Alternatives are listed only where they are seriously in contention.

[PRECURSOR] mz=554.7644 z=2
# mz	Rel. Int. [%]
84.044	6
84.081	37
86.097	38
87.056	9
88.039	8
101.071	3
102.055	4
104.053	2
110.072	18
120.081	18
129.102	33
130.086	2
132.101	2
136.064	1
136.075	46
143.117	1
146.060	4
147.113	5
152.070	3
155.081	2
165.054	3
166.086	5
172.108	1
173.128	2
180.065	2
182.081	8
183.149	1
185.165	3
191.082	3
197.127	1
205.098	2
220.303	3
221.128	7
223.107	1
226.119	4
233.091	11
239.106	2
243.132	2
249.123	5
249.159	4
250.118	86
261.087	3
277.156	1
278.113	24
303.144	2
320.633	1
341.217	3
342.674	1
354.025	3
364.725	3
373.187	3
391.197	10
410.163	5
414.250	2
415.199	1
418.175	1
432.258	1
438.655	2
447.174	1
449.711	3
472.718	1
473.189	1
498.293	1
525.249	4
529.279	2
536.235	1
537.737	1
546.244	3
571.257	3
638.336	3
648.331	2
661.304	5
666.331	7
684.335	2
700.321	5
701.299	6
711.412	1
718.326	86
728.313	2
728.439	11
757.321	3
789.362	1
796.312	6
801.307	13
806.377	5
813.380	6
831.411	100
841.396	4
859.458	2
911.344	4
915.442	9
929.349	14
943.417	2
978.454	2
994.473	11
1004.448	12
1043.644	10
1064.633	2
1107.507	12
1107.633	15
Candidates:
1) NYLGSRDHF (prob. 0.99)
Calculated mass: 1107.5098 Da | Precursor error: +4.0 ppm | Intensity explained: 58% | Bond coverage: 7 of 8 | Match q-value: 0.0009 | Protein: E3 ubiquitin-protein ligase XIAP (XIAP, P98170) | Protein positions: 119-127
Peaks accounted for: 831.41 is y_7+, 718.33 is y_6+, 250.12 is a_2+, 136.08 is immonium Y, 86.10 is immonium L/I, 278.11 is b_2+, 120.08 is immonium F, 110.07 is immonium H, 994.47 is y_8+, 391.20 is b_3+, 87.06 is a_1+, 88.04 is immonium D, 701.30 is y_6-NH3+, 166.09 is y_1+, 806.38 is b_7+, 661.30 is y_5+, 700.32 is y_6-H2O+, 249.16 is internal YL-CO, 546.24 is precursor-NH3++, 373.19 is b_3-H2O+, 261.09 is b_2-NH3+, 303.14 is y_2+, 277.16 is internal YL, 418.18 is y_3+

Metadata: Organism of origin: Homo sapiens. No protease was used to prepare these peptides. Mass spectrometer: orbitrap.